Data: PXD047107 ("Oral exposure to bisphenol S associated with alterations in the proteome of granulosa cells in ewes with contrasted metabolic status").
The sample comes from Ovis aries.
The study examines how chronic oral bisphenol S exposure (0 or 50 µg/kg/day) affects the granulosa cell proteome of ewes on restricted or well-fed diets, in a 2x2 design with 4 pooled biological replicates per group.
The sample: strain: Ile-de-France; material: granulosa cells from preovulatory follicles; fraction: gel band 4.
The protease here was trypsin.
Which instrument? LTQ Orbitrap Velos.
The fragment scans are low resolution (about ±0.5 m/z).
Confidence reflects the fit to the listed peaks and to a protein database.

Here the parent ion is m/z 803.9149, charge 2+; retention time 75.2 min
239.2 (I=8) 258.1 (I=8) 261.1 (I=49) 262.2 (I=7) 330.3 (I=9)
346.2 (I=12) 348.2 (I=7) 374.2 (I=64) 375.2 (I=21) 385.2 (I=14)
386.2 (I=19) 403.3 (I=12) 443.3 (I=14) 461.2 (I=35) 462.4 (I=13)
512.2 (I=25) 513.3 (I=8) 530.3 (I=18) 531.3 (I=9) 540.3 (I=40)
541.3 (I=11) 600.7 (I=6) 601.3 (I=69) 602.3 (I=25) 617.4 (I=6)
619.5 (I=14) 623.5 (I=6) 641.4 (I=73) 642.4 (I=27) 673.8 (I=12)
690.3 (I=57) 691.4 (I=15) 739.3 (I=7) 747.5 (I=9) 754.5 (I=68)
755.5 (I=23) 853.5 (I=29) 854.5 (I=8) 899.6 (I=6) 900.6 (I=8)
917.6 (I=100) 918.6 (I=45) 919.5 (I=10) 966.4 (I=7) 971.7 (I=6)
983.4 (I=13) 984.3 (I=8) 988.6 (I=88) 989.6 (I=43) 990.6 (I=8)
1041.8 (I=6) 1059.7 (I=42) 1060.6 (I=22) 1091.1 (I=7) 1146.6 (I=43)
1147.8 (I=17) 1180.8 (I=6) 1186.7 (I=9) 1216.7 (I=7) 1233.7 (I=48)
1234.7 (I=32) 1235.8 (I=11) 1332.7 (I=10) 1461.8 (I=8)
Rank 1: (+42.01)-AFLSSAAYLTHQQK (confidence 99%)
Formula: C73H111N19O22
Theoretical neutral mass: 1605.8151 Da
Error: +0.1 ppm
Matched intensity: 88%
Bonds covered: 12 of 13
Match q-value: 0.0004
Residues whose order the peaks leave open: Q13-K14
Peak labels:
mz,ion
917.6,y7
988.6,y8
641.4,y5
601.3,b6-H2O
754.5,y6
374.2,b3
690.3,b7
261.1,b2
1233.7,y11
918.6,y7 isotope
1146.6,y10
989.6,y8 isotope
1059.7,y9
540.3,y4
461.2,b4
1234.7,y11 isotope
853.5,b8
642.4,y5 isotope
602.3,b6-H2O isotope
755.5,y6 isotope
1060.6,y9 isotope
375.2,b3 isotope
386.2,y3-NH3
530.3,b5-H2O
1147.8,y10 isotope
691.4,b7 isotope
619.5,b6
385.2,y3-H2O
443.3,b4-H2O
462.4,b4 isotope
403.3,y3
346.2,a3
541.3,y4 isotope
1332.7,b12
1186.7,b11-H2O
747.5,y13++
258.1,y2-NH3
854.5,b8 isotope
900.6,y7-NH3
1216.7,y11-NH3
966.4,b9
971.7,y8-NH3
899.6,y7-H2O
617.4,y11++